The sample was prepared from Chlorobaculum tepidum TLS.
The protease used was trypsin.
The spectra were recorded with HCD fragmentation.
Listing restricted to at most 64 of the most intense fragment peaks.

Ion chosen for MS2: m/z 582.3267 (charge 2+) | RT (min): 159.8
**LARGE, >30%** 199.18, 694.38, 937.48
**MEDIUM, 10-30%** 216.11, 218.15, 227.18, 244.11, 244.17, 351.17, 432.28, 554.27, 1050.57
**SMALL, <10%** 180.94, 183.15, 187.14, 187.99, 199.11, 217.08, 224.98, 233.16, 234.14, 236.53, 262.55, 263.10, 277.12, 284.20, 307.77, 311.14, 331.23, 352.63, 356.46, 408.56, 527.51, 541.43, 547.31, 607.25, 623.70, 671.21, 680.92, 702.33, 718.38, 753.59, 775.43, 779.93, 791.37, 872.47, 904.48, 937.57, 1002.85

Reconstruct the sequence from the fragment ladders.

A precursor at m/z 582.3267 with charge 2+ means a neutral mass of 1162.639 Da.

y ions: C-terminus first, starting mass water plus a proton (19.018):
y2 218.15: +199.13 = a gap that could be A + K
y3 331.23: +113.08 = L/I
y4 432.28: +101.05 = T
y5 547.31: +115.03 = D
y6 694.38: +147.07 = F
y8 937.48: +243.10 = a gap that could be D + Q, or E + N, or G + W
y9 1050.57: +113.09 = L/I
From the final y ion to the whole peptide (MH+): 113.08 = L/I

The b ions, taken from the N-terminus, build up from a proton (1.007):
b2 227.18: +226.17 = perhaps L/I + L/I
b3 284.20: +57.02 = G

Between the cleavages of b 284.20 and y 694.38, by the precursor mass: 186.07 = W

The steps fix LLGWFDTL<199.13>, where a mass stands for residues that they leave open. Leu and Ile weigh the same, so both are written L.

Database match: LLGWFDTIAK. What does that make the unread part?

Gap 199.13 -> AK (199.132)
Calculated mass 1162.639 Da; observed 1162.639 Da.

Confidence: confident, 99%
Assignments: y8 = 937.48, a2 = 199.18, y6 = 694.38, b2 = 227.18, int(GW) = 244.11, y4 = 432.28, y9 = 1050.57, y2 = 218.15, int(GW-CO) = 216.11, b3 = 284.20, y5 = 547.31, int(FD) = 263.10, y3 = 331.23, int(DT) = 217.08